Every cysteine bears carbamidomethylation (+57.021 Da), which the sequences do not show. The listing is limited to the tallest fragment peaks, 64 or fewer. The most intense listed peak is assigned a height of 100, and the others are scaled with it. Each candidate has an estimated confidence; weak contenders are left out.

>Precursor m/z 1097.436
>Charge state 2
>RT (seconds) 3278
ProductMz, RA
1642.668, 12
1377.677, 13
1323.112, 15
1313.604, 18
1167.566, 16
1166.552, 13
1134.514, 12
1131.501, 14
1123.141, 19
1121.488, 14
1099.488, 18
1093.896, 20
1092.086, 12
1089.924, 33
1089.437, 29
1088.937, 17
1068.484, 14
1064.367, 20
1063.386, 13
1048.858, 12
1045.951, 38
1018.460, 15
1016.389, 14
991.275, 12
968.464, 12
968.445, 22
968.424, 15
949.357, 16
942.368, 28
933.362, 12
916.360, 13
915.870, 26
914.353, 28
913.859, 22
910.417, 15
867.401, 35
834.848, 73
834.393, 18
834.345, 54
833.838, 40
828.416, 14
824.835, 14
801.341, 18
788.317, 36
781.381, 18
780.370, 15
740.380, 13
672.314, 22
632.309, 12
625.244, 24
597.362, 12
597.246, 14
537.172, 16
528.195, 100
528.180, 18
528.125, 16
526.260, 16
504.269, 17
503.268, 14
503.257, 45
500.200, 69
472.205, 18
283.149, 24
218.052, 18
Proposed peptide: YFGCPYCDYTSNYGGDVR (confidence 99%)
Elemental formula: C96H128N24O32S2 | Theoretical neutral mass: 2192.8568 Da | Backbone bonds with an ion: 10 of 17 | Measured neutral mass: 2192.857 Da | Order not fixed by the main ion series: Y1-F2, C7-D8, N12-Y13, G14-R18
Fragment annotation: 283.149 (a2); 500.200 (a4); 503.257 (y5); 528.195 (b4); 597.246 (a5); 625.244 (b5); 780.370 (y7); 788.317 (b6); 824.835 (y14-H2O²⁺); 833.838 (y14²⁺); 834.345 (y14²⁺ isotope); 834.848 (y14²⁺ 2nd isotope); 867.401 (y8); 913.859 (y15²⁺); 914.353 (y15²⁺ isotope); 933.362 (y16-H2O²⁺); 942.368 (y16²⁺); 968.445 (y9); 1063.386 (b8); 1088.937 (parent-NH3²⁺); 1089.437 (parent-NH3²⁺ isotope); 1131.501 (y10)

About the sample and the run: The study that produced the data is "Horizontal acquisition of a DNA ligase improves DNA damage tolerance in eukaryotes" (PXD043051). In terms of species, the sample is from Adineta vaga. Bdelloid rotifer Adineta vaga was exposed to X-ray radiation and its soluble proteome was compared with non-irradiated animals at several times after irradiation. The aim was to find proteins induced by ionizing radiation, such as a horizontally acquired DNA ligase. Recorded for this sample: material: whole animal soluble protein extract. Proteolysis: trypsin. Which instrument? timsTOF Pro.